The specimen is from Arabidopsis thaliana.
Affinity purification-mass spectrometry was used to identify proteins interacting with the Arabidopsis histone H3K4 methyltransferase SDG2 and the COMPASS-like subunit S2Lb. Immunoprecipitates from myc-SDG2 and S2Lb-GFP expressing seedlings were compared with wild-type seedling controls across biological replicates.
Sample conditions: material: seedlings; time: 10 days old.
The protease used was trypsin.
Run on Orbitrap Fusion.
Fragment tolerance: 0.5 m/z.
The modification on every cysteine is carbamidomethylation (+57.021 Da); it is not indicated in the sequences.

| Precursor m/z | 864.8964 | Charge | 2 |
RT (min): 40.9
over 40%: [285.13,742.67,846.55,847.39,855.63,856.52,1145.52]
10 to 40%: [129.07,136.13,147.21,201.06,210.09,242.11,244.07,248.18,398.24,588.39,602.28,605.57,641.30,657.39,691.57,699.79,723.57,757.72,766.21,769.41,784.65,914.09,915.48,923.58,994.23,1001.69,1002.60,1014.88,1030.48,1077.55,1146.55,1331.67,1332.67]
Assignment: (+42.01)-GANLWDDGSTHDAVTK
Probability correct: 85%
Other possibilities: none in contention
Modifications: acetylation on the N-terminus
Calculated monoisotopic mass: 1727.7751 Da
Precursor mass error: +1.8 ppm
Precursor neutral mass: 1727.778 Da
Order taken from the database: G1-N3, G8-V14
Peak assignments: 855.63 = precursor-H2O++, 1145.52 = y11, 285.13 = b3, 1331.67 = y12, 398.24 = b4, 1332.67 = y12 isotope, 129.07 = y1-H2O, 1030.48 = y10, 1146.55 = y11 isotope, 915.48 = y9, 147.21 = y1, 657.39 = y12-H2O++, 248.18 = y2